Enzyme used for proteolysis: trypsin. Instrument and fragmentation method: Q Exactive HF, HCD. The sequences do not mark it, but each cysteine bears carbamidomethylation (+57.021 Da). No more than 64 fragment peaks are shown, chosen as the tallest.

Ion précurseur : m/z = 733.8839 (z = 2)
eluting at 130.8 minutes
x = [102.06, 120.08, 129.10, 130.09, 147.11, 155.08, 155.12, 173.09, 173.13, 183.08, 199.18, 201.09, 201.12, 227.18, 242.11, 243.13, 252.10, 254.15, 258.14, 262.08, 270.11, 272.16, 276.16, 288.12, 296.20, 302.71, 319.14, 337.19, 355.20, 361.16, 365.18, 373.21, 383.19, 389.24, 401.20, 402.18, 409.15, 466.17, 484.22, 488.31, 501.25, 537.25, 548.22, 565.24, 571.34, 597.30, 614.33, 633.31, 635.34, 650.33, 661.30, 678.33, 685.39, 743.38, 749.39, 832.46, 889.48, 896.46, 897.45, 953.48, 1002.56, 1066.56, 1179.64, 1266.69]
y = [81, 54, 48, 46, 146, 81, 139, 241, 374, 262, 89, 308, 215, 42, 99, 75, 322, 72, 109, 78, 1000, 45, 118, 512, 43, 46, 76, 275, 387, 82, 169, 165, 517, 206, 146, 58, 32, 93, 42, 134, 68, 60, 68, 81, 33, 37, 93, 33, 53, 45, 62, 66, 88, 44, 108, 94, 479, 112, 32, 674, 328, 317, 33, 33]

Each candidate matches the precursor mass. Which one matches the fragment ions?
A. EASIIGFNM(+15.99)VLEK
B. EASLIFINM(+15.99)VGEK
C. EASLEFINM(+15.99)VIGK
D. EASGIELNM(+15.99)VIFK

A - EASIIGFNM(+15.99)VLEK. Looking at matched b and y ions, we get 14 for A, 9 for B, 7 for C and 5 for D.

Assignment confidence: 99%
Annotation: y1 at 147.11, y2 at 276.16, y3 at 389.24, y4 at 488.31, y5 at 635.34, y6 at 749.39, y7 at 896.46, y8 at 953.48, y9 at 1066.56, y10 at 1179.64, y11 at 1266.69, b2 at 201.09, b3 at 288.12, b4 at 401.20, y1-H2O at 129.10, y1-NH3 at 130.09, y2-H2O at 258.14, y6-CH4SO at 685.39, y7-CH4SO at 832.46, y8-CH4SO at 889.48, y9-CH4SO at 1002.56, b2-H2O at 183.08, b3-H2O at 270.11, b4-H2O at 383.19, a1 at 102.06, a2 at 173.09, a4 at 373.21, int. SI-CO at 173.13, int. II-CO at 199.18, int. SI at 201.12, int. II at 227.18, int. LE at 243.13, int. ASI-H2O at 254.15, int. NM(+15.99) at 262.08, int. ASI at 272.16, int. GFN at 319.14, int. NM(+15.99)V at 361.16, int. FNM(+15.99) at 409.15, F immonium at 120.08